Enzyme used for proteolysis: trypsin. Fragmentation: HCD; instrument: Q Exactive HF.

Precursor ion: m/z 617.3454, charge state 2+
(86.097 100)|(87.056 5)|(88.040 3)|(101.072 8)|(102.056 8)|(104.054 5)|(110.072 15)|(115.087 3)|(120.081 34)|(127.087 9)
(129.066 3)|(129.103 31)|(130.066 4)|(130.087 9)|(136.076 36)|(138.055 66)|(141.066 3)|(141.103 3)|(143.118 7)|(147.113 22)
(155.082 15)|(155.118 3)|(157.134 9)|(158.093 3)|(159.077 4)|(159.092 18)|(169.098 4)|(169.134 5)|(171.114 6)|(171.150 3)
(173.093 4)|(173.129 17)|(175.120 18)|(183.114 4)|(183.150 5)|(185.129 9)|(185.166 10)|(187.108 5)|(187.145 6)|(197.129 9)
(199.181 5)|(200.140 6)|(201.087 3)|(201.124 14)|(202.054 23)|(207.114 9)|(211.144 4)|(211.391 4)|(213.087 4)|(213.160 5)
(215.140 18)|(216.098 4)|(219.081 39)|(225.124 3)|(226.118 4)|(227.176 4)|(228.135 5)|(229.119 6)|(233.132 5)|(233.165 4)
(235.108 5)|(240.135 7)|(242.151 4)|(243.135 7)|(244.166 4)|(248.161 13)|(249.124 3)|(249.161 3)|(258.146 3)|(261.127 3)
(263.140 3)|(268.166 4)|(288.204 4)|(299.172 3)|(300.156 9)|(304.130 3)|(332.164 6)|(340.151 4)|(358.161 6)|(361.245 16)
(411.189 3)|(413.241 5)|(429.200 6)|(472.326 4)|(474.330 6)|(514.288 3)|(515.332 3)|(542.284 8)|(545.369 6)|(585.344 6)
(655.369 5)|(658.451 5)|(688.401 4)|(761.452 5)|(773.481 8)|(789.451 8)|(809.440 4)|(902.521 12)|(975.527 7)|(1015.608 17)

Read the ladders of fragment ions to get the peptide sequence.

The precursor sits at m/z 617.3454 with charge 2+, so the neutral mass is 1232.676 Da.

y ladder, starting at 19.018 for water plus a proton, read from the C-terminus:
y1 147.113: +128.095 = K
y2 248.161: +101.048 = T
y3 361.245: +113.084 = L/I
y4 474.330: +113.085 = L/I
y5 545.369: +71.039 = A
y6 658.451: +113.082 = L/I
y7 773.481: +115.030 = D
y8 902.521: +129.040 = E
y9 1015.608: +113.087 = L/I
Last y ion to MH+: 218.08 = a gap (could be A + M(+15.99), or M + S, in either order)

Here is the b series, read from the N-terminus and starting from a proton (1.007):
b2 219.081: +218.074 = a gap (could be A + M(+15.99), or M + S, in either order)
b3 332.164: +113.083 = L/I

Sequence with mass gaps: (218.074 Da)LEDLALLTK. L = Leu or Ile.

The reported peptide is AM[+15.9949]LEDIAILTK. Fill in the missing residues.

The gap of 218.074 is AM[+15.9949], calculated 218.073.
Total: 1232.669 Da calculated, 1232.676 Da from the precursor.

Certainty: secure
Matched peaks:
| m/z | ion |
|---|---|
| 86.097 | immonium L/I |
| 88.040 | immonium D |
| 102.056 | immonium E |
| 104.054 | immonium M |
| 129.103 | y1-H2O+ |
| 130.087 | y1-NH3+ |
| 147.113 | y1+ |
| 155.082 | b2-CH4SO+ |
| 219.081 | b2+ |
| 248.161 | y2+ |
| 268.166 | b3-CH4SO+ |
| 300.156 | DIA internal |
| 332.164 | b3+ |
| 340.151 | LED-H2O internal |
| 358.161 | LED internal |
| 361.245 | y3+ |
| 413.241 | DIAI internal |
| 429.200 | EDIA internal |
| 474.330 | y4+ |
| 545.369 | y5+ |
| 585.344 | precursor-CH4SO++ |
| 658.451 | y6+ |
| 773.481 | y7+ |
| 809.440 | b8-CH4SO+ |
| 902.521 | y8+ |
| 1015.608 | y9+ |